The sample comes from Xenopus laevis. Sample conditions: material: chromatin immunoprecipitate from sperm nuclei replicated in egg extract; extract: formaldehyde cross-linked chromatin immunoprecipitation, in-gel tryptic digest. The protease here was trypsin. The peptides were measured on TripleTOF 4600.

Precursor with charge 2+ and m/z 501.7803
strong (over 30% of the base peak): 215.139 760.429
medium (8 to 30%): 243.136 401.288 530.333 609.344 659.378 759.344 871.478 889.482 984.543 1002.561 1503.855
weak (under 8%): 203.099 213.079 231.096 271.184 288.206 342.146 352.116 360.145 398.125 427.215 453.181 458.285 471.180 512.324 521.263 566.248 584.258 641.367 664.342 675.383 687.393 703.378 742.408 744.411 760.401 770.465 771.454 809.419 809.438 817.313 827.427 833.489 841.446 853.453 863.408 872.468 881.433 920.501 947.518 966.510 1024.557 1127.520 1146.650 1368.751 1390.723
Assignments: y_6 at 760.43, a_2 at 215.14, y_4 at 530.33, y_5 at 659.38, b_2 at 243.14, precursor at 1002.56, y_3 at 401.29, y_2 at 288.21, ETE internal at 360.15, y_6-H2O at 742.41, y_4-H2O at 512.32, b_5-H2O at 584.26, y_5-H2O at 641.37
Call: LETEEILR
Probability: 0.99
Elemental formula: C43H75N11O16
Monoisotopic mass: 1001.5393 Da
Precursor mass error: +6.7 ppm
Bond coverage: 5 of 7
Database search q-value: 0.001
Species: Xenopus laevis
Precursor neutral mass: 1001.546 Da
Residues the ladder does not order: L1-E2, L7-R8